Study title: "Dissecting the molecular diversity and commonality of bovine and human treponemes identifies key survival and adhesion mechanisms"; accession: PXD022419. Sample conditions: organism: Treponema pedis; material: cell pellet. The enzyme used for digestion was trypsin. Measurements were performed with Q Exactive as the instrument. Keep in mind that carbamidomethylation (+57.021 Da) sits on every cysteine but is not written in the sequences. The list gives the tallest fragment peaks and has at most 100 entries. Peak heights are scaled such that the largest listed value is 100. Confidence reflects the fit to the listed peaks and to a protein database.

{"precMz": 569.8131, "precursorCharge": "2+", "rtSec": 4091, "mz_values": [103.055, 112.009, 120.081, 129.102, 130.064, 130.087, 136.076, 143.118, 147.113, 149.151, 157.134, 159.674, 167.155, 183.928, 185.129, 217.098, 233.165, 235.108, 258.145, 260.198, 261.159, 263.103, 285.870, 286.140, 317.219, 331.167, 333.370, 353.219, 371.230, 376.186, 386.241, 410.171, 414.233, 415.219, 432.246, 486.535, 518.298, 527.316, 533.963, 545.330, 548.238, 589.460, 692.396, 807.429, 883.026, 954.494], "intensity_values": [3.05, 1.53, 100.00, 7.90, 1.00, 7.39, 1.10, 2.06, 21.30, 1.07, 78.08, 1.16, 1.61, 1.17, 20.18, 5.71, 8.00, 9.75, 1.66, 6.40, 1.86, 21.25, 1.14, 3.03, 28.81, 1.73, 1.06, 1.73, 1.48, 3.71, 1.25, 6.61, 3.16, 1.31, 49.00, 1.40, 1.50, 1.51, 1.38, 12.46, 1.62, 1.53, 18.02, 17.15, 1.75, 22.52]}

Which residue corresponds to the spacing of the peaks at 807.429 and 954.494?
The match is phenylalanine (F): gap 147.065, residue mass 147.068.

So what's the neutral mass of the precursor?
1137.612 Da, the result of (m/z minus 1.00728) times 2.

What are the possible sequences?
ALFDFLN(deam)GIK (secure)

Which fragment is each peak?
120.081 Imm-F; 129.102 y1-H2O; 130.087 y1-NH3; 147.113 y1; 157.134 a2; 185.129 b2; 233.165 internal LF-CO; 235.108 internal FD-CO; 260.198 y2; 261.159 internal LF; 263.103 internal FD; 286.140 internal LN(deam)G; 317.219 y3; 376.186 internal LFD; 410.171 internal FDF; 414.233 y4-H2O; 415.219 y4-NH3; 432.246 y4; 545.330 y5; 692.396 y6; 807.429 y7; 954.494 y8

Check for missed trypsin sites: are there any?
No missed cleavages.

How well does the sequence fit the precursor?
Computed m/z 569.8108, giving +4.1 ppm error.

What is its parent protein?
Arginine deiminase (arcA, S6A2A1, Treponema pedis), residues 104 to 113.

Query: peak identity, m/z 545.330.
The identity of the m/z 545.330 peak is y5: the last 5 residues (LNGIK), charge 1+.